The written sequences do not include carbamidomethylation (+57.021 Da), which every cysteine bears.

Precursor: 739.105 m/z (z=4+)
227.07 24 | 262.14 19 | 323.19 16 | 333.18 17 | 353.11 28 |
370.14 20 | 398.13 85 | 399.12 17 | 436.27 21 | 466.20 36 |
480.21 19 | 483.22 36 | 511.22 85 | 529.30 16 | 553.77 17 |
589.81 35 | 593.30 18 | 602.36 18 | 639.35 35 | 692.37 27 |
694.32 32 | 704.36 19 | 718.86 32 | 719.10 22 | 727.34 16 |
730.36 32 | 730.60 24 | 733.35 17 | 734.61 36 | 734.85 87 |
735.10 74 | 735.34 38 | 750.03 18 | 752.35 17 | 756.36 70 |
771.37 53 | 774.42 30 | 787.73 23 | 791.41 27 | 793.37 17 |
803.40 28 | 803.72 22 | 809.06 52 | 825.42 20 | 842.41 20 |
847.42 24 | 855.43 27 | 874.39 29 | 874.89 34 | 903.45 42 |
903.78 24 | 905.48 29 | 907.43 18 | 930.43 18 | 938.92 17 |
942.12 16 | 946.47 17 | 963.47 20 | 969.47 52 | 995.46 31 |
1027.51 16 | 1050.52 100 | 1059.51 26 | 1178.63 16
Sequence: EDGNILGHKLEYNYNSHNVYIM(ox)ADK
Certainty: 99%
Alternative assignments: none in contention
Modifications: oxidation on M22
Calculated monoisotopic mass: 2952.3712 Da
Matched intensity: 55%
Cleavages seen: 17 of 24
From protein: Green fluorescent protein (GFP, P42212)
Observed mass: 2952.391 Da
Residues whose order the peaks leave open: G3-I5, Y12-S16, D24-K25
Labelled peaks:
734.85  prec-NH3++++
398.13  b4-H2O
511.22  b5-H2O
735.10  prec-NH3++++ M+1
756.36  y6
771.37  y19+++
969.47  y8
809.06  y20+++
735.34  prec-NH3++++ M+2
734.61  prec-H2O++++
995.46  y16++
874.39  y14++
905.48  y8-CH4SO
692.37  y6-CH4SO
855.43  y7
1059.51  y17++
903.78  y23+++
227.07  b2-H2O
436.27  internal LGHK
262.14  y2
480.21  y4
593.30  y5
733.35  b19+++
553.77  y9++
946.47  b9-H2O
333.18  y3
752.35  y18+++
938.92  y15++
323.19  internal GHK
529.30  y5-CH4SO
942.12  y24+++
1027.51  y17-CH4SO++
Further peaks fit a co-eluting peptide: AEVKFEGDTLVNR/2 at m/z 739.39, with y5 602.36, y7 774.42, y8 903.45, y9 1050.52, y10 1178.63

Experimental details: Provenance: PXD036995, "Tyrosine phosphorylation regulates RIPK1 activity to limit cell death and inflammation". The sample was obtained from Homo sapiens. The study asks how tyrosine phosphorylation of RIPK1 regulates TNF-induced cell death and inflammation. For the proteomics part, Flag-tagged human RIPK1 was overexpressed in HEK293T cells and immunoprecipitated to identify associated proteins, including candidate kinases, by LC-MS/MS of excised gel bands. Sample details: strain: HEK293T; material: cells; genotype: overexpression of Flag-tagged human RIPK1; treatment: anti-Flag pull-down of Flag-RIPK1; extract: anti-Flag immunoprecipitate, in-gel tryptic digest. The proteins underwent trypsin digestion. Spectra were acquired by HCD fragmentation; the instrument was Orbitrap Fusion.